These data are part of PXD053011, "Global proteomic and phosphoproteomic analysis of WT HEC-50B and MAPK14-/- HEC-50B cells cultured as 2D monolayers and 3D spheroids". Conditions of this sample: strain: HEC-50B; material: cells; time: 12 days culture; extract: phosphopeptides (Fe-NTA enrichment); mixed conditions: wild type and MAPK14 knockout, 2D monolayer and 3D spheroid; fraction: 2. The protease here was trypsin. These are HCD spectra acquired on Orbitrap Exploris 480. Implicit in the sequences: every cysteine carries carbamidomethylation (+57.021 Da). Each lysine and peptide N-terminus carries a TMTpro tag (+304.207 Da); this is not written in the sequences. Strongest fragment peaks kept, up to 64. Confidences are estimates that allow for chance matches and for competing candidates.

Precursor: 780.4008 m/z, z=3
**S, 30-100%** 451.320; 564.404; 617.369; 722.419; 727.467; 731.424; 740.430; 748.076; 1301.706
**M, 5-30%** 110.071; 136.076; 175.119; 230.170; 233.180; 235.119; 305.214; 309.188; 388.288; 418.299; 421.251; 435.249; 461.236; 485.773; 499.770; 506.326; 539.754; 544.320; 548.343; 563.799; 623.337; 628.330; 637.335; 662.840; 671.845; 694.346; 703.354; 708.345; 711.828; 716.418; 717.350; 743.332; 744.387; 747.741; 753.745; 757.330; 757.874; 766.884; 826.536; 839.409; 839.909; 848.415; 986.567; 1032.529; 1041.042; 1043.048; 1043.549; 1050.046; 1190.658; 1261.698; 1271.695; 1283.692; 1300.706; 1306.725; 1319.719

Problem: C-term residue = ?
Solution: Lysine, written K.

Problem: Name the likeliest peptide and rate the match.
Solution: SRS[Phospho]PHEAGFCVYLK (confidence 95%)

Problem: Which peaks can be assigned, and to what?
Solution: y(1) = 451.320, y(2) = 564.404, y(3) = 727.467, b(3)-H3PO4 = 617.369, prec-H3PO4+++ iso1 = 748.076, cleaved tag = 305.214, b(10)-H3PO4++ = 708.345, prec-H3PO4+++ = 747.741, y(4) = 826.536, b(6)++ = 539.754, b(12)-H3PO4++ iso1 = 839.909, y(5) = 986.567, Imm-H = 110.071, b(12)-H3PO4++ = 839.409, b(11)-H3PO4++ = 757.874, y(8) = 1261.698, y(7) = 1190.658, Imm-Y = 136.076, b(10)++ = 757.330, b(3)-H3PO4++ = 309.188, b(2) = 548.343, b(9)-H3PO4++ = 628.330

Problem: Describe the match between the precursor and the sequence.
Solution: Using the theoretical m/z of 780.4003, one obtains an error of +0.7 ppm.

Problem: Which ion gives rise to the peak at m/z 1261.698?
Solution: mz=1261.698; ion=y(8); description=the last 8 residues (AGFCVYLK), charge 1+

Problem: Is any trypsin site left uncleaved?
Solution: Cleavage was missed after R2, for a total of 1.